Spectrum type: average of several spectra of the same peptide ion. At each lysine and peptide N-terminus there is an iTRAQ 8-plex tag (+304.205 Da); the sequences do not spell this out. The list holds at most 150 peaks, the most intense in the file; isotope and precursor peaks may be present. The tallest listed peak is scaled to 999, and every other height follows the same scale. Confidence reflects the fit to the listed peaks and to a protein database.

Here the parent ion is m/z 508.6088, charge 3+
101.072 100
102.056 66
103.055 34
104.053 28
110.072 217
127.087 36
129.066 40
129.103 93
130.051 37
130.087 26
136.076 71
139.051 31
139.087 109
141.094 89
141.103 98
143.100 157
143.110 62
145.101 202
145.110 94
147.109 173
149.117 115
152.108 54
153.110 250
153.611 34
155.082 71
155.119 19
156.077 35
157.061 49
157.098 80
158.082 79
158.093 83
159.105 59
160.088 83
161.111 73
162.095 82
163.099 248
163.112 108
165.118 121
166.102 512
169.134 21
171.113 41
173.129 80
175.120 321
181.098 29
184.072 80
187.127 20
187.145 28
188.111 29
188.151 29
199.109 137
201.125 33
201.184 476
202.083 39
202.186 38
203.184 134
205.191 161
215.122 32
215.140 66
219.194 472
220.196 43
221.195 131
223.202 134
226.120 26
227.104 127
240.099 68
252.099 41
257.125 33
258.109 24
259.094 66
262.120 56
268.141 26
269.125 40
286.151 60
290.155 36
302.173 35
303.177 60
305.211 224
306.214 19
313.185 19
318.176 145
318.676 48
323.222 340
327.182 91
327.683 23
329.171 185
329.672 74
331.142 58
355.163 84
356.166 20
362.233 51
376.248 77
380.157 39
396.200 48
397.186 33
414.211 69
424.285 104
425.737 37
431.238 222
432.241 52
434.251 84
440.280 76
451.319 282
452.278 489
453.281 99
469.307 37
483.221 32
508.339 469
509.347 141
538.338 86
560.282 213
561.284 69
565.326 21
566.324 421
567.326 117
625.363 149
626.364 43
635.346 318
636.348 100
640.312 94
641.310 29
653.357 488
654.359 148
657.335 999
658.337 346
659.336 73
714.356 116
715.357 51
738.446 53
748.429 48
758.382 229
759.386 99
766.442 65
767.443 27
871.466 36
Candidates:
1. FNSLTPEQQR 99%
Formula: C59[13C]7H106N19[15N]O21
Theoretical neutral mass: 1522.8047 Da
Bond coverage: 9 of 9
Source protein: Autonomous glycyl radical cofactor (grcA, P68066)
Location: 107-116
What each peak is: y5 657.335; b1 452.278; b3 653.357; b2 566.324; y5 isotope 658.337; y1 175.120; b3-H2O 635.346; y6 758.382; intact tag 305.211; y3 431.238; y4 560.282; y5++ 329.171; a3 625.363; b3 isotope 654.359; b2 isotope 567.326; a1 424.285; immonium Q 101.072; b3-H2O isotope 636.348; y6 isotope 759.386; b1 isotope 453.281; y5-NH3 640.312; a2 538.338; int PEQ 355.163; y1-NH3 158.093; y5++ isotope 329.672; y5 2nd isotope 659.336; y3-NH3 414.211; y4 isotope 561.284; immonium E 102.056; b4 766.442; y2 303.177; y2-NH3 286.151; a4 738.446; y3 isotope 432.241; b4-H2O 748.429; a3 isotope 626.364; y7 871.466; int SLT 302.173; int PEQQ 483.221; y5-NH3 isotope 641.310; b4 isotope 767.443; int PEQ isotope 356.166; intact tag isotope 306.214

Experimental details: The sample was obtained from Escherichia coli. The technique used to fragment the peptides was HCD.